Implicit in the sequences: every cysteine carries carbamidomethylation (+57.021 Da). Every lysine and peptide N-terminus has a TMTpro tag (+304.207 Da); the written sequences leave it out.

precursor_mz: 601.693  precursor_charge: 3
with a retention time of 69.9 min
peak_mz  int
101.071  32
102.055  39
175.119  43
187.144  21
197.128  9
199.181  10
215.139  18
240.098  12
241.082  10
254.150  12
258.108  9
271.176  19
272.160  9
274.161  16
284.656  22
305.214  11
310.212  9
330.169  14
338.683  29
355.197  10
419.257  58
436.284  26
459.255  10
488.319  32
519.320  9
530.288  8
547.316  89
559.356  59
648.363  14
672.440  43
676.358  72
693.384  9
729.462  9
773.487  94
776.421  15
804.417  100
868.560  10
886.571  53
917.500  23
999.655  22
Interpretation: NQEQLLTLASILR
Chance of being right: 0.99
Molecular formula: C73[13C]7H140N20[15N]2O24
Matched intensity: 84%
Bonds covered: 10 of 12
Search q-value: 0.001
Species: Homo sapiens
Precursor neutral mass: 1802.057 Da
Order not shown by the fragments: S10-L12
Annotation: 101.071 [imm. Q]; 102.055 [imm. E]; 175.119 [y1]; 187.144 [int(LT-CO)]; 197.128 [int(LT-H2O)]; 215.139 [int(LT)]; 240.098 [int(QE-H2O)]; 254.150 [int(LAS-H2O)]; 258.108 [int(QE)]; 271.176 [y2-NH3]; 272.160 [int(LAS)]; 305.214 [whole tag]; 419.257 [b1]; 488.319 [y4]; 519.320 [a2]; 530.288 [b2-NH3]; 547.316 [b2]; 559.356 [y5]; 648.363 [a3]; 672.440 [y6]; 676.358 [b3]; 773.487 [y7]; 776.421 [a4]; 804.417 [b4]; 868.560 [y8-H2O]; 886.571 [y8]; 917.500 [b5]; 999.655 [y9]

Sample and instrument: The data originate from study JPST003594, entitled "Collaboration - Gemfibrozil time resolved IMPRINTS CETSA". Source species: Homo sapiens. PC3 cells treated with gemfibrozil or DMSO, heat-challenged at several temperatures, soluble proteins digested, TMT16 labelled and pooled per temperature, fractionated offline, analysed on a Q Exactive. Conditions of this sample: strain: PC3; fraction: 17. The digest was prepared with trypsin. Instrument = Q Exactive; fragmentation = HCD.